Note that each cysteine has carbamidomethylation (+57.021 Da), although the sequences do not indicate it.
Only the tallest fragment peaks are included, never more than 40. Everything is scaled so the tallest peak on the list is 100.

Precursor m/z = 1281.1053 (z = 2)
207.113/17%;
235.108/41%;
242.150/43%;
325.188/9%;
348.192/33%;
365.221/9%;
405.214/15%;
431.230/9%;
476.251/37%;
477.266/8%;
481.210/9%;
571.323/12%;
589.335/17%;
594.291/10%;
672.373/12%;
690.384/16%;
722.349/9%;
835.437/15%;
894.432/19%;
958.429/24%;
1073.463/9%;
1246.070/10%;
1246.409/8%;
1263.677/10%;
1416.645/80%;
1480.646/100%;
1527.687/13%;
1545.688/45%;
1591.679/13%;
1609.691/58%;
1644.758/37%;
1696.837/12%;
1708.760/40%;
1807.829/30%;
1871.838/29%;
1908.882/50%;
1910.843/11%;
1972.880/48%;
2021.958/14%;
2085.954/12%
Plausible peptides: {"AYIQITYVEPYFDTYEM[+15.9949]KDR": 0.99}
Calculated monoisotopic mass: 2560.1832 Da | Explained intensity: 87% | Bonds covered: 10 of 19 | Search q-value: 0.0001 | Organism: Homo sapiens | Measured neutral mass: 2560.196 Da
Peak labels:
m/z 958.429: y7
m/z 1073.463: y8
m/z 1480.646: y11
m/z 1609.691: y12
m/z 1708.760: y13
m/z 1871.838: y14
m/z 1972.880: y15
m/z 2085.954: y16
m/z 235.108: b2
m/z 348.192: b3
m/z 476.251: b4
m/z 589.335: b5
m/z 690.384: b6
m/z 894.432: y7-64
m/z 1416.645: y11-64
m/z 1545.688: y12-64
m/z 1591.679: y12-18
m/z 1644.758: y13-64
m/z 1807.829: y14-64
m/z 1908.882: y15-64
m/z 2021.958: y16-64
m/z 571.323: b5-18
m/z 672.373: b6-18
m/z 835.437: b7-18
m/z 207.113: a2
m/z 242.150: internal-IQ
m/z 405.214: internal-YIQ

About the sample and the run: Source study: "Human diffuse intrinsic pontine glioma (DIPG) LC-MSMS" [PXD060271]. The sample originates from Homo sapiens. Experimental condition: material: cells; extract: anti-Flag immunoprecipitation. The digest was prepared with trypsin. Acquisition: HCD on Q Exactive HF.